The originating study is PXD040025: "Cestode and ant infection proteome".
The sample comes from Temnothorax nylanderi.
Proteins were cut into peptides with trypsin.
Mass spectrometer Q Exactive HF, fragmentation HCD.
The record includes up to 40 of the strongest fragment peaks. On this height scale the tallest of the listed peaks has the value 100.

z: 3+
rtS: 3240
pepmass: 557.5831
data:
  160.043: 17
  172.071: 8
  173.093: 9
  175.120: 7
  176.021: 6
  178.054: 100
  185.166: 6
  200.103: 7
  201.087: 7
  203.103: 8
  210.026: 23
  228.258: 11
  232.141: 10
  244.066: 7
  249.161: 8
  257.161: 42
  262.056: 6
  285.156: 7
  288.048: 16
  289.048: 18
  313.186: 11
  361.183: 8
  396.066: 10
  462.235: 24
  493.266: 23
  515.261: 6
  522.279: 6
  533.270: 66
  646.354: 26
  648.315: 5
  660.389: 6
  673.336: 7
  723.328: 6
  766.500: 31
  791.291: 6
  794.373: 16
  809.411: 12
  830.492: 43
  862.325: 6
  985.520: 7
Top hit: AEC(+57.02)TAEEAYIATEGR, 99%
Calculated monoisotopic mass: 1669.7254 Da | Matched intensity: 29% | Order taken from the database: A1-E2, C3-E7
Marked peaks: {"a2": 173.09, "y1": 175.12, "b2": 201.09, "y2": 232.14, "y3": 361.18, "y4": 462.24, "y5-H2O": 515.26, "y5": 533.27, "y6": 646.35, "b7": 791.29, "y7": 809.41, "b8": 862.33}